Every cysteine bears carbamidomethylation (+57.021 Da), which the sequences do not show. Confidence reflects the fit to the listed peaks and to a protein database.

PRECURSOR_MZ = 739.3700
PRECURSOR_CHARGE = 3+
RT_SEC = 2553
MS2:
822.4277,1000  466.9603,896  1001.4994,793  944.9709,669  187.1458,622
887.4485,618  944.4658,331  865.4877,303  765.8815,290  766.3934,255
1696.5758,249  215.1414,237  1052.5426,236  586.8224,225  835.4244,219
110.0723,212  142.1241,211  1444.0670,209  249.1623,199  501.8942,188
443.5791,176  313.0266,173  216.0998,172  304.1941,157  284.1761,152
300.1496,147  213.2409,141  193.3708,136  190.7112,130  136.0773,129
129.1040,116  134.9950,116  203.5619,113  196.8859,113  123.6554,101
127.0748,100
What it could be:
  LTNN[Deamidated]ELDDQGHIILHSMHK (80%)
  LTN[Deamidated]NELDDQGHIILHSMHK (5%)
Neutral mass: 2215.088 Da
Fragment matches, taking the likeliest candidate: 110.0723 is Imm-H, 129.1040 is y1-H2O, 187.1458 is a2, 215.1414 is b2, 284.1761 is y2, 586.8224 is y10²⁺, 765.8815 is y13²⁺, 822.4277 is y14²⁺, 865.4877 is y7, 944.4658 is y16²⁺, 944.9709 is y16²⁺ isotope, 1001.4994 is y17²⁺

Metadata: This one is from Homo sapiens. Digested with trypsin. The spectra were recorded with HCD fragmentation.